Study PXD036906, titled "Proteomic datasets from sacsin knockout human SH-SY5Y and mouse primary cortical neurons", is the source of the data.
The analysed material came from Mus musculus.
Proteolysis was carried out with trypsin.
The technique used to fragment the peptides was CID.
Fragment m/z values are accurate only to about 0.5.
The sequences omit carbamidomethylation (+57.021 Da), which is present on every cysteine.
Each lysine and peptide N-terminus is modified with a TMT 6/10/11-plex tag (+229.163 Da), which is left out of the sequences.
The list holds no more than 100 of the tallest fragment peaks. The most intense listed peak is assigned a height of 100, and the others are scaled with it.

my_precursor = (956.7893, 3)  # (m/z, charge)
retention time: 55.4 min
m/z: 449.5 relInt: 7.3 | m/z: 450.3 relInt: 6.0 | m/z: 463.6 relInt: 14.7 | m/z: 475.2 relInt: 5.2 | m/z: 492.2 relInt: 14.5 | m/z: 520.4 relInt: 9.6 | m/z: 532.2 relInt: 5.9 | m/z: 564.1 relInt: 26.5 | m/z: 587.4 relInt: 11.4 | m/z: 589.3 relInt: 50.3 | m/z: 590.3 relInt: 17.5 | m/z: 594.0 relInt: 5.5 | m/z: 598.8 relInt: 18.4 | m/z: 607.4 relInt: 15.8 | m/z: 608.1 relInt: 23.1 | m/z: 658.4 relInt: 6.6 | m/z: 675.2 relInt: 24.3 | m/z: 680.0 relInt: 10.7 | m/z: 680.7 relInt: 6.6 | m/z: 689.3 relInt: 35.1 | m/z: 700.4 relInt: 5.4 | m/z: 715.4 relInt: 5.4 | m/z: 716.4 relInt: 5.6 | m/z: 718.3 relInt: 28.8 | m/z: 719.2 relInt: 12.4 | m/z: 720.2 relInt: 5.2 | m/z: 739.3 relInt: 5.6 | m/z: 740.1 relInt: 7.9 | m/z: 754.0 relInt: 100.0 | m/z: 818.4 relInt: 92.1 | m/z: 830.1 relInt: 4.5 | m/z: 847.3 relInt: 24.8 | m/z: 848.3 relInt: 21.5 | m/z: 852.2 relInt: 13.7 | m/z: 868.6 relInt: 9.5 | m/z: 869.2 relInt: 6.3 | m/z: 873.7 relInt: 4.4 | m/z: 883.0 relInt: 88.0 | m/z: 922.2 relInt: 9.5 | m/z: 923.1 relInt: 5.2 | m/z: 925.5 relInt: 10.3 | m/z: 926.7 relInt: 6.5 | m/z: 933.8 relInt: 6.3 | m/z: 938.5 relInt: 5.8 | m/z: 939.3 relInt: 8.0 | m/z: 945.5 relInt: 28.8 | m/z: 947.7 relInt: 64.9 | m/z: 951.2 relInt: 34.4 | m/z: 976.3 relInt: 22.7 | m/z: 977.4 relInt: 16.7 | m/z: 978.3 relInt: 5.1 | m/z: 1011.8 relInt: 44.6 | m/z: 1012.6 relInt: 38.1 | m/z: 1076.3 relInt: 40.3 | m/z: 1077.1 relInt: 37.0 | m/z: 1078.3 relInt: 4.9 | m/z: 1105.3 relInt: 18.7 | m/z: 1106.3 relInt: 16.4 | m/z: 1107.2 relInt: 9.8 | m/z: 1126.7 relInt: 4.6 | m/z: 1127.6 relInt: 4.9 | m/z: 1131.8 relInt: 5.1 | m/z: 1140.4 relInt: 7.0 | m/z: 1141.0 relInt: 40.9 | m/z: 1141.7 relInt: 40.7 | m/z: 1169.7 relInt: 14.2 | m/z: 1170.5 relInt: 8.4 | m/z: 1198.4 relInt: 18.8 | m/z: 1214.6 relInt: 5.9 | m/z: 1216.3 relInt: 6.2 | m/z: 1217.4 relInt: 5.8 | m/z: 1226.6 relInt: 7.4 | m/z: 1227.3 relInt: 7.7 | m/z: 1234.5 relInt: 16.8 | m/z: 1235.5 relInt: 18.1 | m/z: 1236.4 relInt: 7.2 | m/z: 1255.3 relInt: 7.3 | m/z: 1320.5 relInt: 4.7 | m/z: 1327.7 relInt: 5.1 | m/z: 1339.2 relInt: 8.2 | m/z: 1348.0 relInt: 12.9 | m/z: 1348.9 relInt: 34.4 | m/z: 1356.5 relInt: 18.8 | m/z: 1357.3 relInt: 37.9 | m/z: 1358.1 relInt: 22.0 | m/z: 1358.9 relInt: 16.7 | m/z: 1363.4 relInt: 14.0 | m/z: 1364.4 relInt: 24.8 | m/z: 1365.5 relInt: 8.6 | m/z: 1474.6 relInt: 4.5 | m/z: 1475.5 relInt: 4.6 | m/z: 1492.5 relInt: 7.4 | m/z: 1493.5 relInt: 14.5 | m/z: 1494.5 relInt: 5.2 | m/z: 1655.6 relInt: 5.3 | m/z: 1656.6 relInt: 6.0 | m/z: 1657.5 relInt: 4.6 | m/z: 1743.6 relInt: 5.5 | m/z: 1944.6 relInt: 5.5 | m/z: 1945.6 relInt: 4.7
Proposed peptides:
1. KAGPLGGSSYEEEEEEEGGGGGER | 0.99
Elemental formula: C113[13C]8H188N30[15N]2O48 | Precursor mass error: -0.1 ppm | Backbone bonds with an ion: 19 of 23 | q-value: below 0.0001 | Protein's organism: Mus musculus | Measured neutral mass: 2867.346 Da | Residues the ladder does not order: P4-L5, G20-E23
Peaks accounted for:
mz,ion
463.6,b(5)(2+)
475.2,y(5)
492.2,b(6)(2+)
520.4,b(7)(2+)
532.2,y(6)
564.1,b(8)(2+)
587.4,b(1)
589.3,y(7)
590.3,y(7)+i
607.4,b(9)(2+)
658.4,b(2)
689.3,b(10)(2+)
700.4,y(8)-H2O
715.4,b(3)
718.3,y(8)
719.2,y(8)+i
818.4,b(12)(2+)
847.3,y(9)
925.5,b(5)
926.7,b(5)+i
976.3,y(10)
977.4,y(10)+i
1011.8,b(15)(2+)
1076.3,b(16)(2+)
1105.3,y(11)
1106.3,y(11)+i
1126.7,b(8)
1141.0,b(17)(2+)
1141.7,y(23)(2+)
1234.5,y(12)
1348.0,b(23)(2+)
1363.4,y(13)
1474.6,y(14)-H2O
1475.5,y(14)-NH3
1492.5,y(14)
1655.6,y(15)
1656.6,y(15)+i